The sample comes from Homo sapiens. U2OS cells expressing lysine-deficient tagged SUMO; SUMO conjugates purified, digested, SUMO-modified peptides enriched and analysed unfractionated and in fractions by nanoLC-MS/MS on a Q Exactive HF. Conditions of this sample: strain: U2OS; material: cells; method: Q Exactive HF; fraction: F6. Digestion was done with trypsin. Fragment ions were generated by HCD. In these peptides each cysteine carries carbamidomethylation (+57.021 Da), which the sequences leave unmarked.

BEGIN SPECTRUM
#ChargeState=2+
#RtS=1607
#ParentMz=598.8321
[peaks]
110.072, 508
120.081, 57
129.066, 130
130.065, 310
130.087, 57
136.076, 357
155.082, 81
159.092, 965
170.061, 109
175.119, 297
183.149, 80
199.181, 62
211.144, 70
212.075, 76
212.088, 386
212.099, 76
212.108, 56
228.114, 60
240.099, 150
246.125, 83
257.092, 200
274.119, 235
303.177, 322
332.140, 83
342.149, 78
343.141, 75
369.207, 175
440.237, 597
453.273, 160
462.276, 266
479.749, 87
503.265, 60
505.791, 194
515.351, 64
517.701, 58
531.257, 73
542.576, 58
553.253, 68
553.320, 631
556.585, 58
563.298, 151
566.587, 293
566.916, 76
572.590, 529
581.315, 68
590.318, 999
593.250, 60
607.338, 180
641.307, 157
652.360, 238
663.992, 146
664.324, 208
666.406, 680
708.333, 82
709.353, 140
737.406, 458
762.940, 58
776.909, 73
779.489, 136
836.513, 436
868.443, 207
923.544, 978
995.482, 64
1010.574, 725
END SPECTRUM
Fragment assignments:
175.119 y1
303.177 y2
440.237 y3
553.320 y4
666.406 y5
779.489 y6
836.513 y7
923.544 y8
462.276 y8++
1010.574 y9
505.791 y9++
274.119 b2
531.257 b5
453.273 y8-H2O++
343.141 b3-H2O
503.265 b9-NH3++
246.125 a2
590.318 prec-NH3++
110.072 H immonium
159.092 W immonium
Assignment: WSSGLLIHQR - 0.99
Elemental formula: C54H85N17O14
Calculated monoisotopic mass: 1195.6462 Da
Precursor mass error: +2.9 ppm
Intensity explained: 57%
Protein: Zinc finger protein 112 (ZNF112, Q9UJU3)